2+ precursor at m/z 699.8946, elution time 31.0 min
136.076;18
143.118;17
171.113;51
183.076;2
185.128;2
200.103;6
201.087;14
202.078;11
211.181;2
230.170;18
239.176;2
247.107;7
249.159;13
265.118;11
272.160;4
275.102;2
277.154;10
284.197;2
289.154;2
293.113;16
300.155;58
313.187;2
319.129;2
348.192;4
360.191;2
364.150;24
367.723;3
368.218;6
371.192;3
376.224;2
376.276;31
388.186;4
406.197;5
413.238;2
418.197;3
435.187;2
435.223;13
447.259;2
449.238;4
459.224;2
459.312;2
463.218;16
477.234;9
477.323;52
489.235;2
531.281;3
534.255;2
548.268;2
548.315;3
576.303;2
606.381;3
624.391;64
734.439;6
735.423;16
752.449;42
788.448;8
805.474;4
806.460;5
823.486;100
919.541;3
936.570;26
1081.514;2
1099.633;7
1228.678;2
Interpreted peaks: 376.28 y1 +K[+229.1629]; 477.32 y2 +T; 624.39 y3 +F; 752.45 y4 +Q; 823.49 y5 +A; 936.57 y6 +I; 1099.63 y7 +Y; 1228.68 y8 +E; 171.11 b2 +VA; 300.16 b3 +E; 463.22 b4 +Y; 576.30 b5 +I; 459.31 y2-H2O; 606.38 y3-H2O; 734.44 y4-H2O; 735.42 y4-NH3; 805.47 y5-H2O; 806.46 y5-NH3; 919.54 y6-NH3; 143.12 a2; 272.16 a3; 435.22 a4; 183.08 int AE-H2O; 185.13 int IA; 200.10 int AQ; 201.09 int AE; 249.16 int YI-CO; 265.12 int EY-CO; 275.10 int EY-H2O; 277.15 int YI; 293.11 int EY; 313.19 int IAQ; 348.19 int YIA; 364.15 int AEY; 388.19 int EYI-H2O; 406.20 int EYI; 477.23 int AEYI; 136.08 Y immonium; 230.17 whole tag
Ranking:
* VAEYIAQFTK[+229.1629]	near certain, 99%
Mods: a TMT 6/10/11-plex tag on K10 | Formula: C63[13C]4H104N13[15N]O18 | Theoretical neutral mass: 1397.7758 Da | Share of listed intensity explained: 90% | Bond coverage: 8 of 9 | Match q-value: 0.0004 | Protein: Fumarate hydratase class II (fumC, A0A411DP64) | Residues: 246-255 | Order taken from the database: V1-A2

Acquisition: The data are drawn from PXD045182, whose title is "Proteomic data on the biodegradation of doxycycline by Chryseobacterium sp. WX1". The sample was prepared from Chryseobacterium sp. P567. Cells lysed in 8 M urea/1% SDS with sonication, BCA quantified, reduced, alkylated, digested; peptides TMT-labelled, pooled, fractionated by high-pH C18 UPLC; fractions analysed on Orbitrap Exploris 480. Experimental condition: strain: WX1; material: cells; time: 24 h; medium: doxycycline degradation medium. Proteins were cut into peptides with trypsin. Recorded with HCD fragmentation (instrument: Orbitrap Exploris 480).